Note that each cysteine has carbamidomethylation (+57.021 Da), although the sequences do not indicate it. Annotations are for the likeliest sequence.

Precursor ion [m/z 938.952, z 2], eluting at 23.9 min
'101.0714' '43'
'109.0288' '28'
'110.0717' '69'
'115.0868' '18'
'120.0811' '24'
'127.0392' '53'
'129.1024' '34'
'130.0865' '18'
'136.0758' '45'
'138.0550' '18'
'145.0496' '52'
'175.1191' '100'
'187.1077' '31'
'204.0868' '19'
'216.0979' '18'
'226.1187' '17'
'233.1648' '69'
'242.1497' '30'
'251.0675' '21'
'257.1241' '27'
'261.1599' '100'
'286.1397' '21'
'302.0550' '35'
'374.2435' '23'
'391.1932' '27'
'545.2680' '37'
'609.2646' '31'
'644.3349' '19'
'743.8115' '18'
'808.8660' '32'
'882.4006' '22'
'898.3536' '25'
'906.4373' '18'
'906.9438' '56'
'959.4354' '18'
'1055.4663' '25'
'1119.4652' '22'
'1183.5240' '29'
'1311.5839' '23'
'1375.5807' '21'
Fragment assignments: [(175.1191, "y(1)"), (261.1599, "b(2)"), (233.1648, "a(2)"), (110.0717, "Imm-H"), (906.9438, "parent-CH4SO++"), (101.0714, "Imm-Q"), (545.2680, "y(5)-CH4SO"), (808.8660, "y(13)++"), (609.2646, "y(5)"), (242.1497, "int. LQ"), (1183.5240, "y(10)-CH4SO"), (257.1241, "int. QQ"), (391.1932, "y(3)"), (1055.4663, "y(9)-CH4SO"), (120.0811, "Imm-F"), (1311.5839, "y(11)-CH4SO"), (374.2435, "b(3)"), (882.4006, "y(14)++"), (1119.4652, "y(9)"), (1375.5807, "y(11)"), (644.3349, "y(6)-CH4SO"), (959.4354, "y(8)"), (743.8115, "y(12)-NH3++")]
Rank 1: IFLQQQCNHVAM(ox)SQ(deam)R
Certainty: 95%
Other contenders: none found
Modified residues: oxidation on M12 and deamidation on Q14
Elemental formula: C78H125N25O25S2
Calculated monoisotopic mass: 1875.8720 Da
Protein: Low-molecular-weight glutenin subunit LMW-H6-5-2 (F6M7E1)
Position in protein: 130-144
Taxon: Triticum aestivum
Observed mass: 1875.889 Da
Residues the ladder does not order: N8-V10, A11-M12, S13-Q14

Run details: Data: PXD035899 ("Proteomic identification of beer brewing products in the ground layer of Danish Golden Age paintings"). Sample details: material: painting ground layer (canvas). Digestion of the proteins employed trypsin. Fragmentation was carried out by HCD, with Q Exactive HF as the instrument.